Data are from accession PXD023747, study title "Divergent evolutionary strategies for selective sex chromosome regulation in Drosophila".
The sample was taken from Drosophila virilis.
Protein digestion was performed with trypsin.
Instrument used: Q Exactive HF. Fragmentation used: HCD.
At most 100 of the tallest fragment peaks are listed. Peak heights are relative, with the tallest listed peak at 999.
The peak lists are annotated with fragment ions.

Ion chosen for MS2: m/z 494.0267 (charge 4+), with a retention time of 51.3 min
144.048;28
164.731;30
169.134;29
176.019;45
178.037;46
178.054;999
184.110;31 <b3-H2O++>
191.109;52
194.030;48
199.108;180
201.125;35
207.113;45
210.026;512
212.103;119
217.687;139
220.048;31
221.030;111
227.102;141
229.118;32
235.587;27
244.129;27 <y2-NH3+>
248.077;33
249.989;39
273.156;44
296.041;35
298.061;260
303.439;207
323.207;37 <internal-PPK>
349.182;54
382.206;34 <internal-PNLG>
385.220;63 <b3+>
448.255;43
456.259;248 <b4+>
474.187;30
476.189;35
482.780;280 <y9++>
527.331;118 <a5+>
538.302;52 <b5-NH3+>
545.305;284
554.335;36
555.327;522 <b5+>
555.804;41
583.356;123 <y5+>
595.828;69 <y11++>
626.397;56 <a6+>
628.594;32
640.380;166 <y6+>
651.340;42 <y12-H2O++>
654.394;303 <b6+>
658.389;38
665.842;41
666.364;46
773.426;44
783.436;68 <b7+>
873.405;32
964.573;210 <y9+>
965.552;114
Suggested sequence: RLDAVVEPEPNLGPPKNK, probable
Modifications: none
Monoisotopic mass: 1972.0742 Da
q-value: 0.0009
Source protein: RNA cytidine acetyltransferase (Dvir\GJ15181, B4MD85)
Taxon: Drosophila virilis
Order not fixed by the main ion series: R1-D3, P8-E9, P10-L12, P14-K18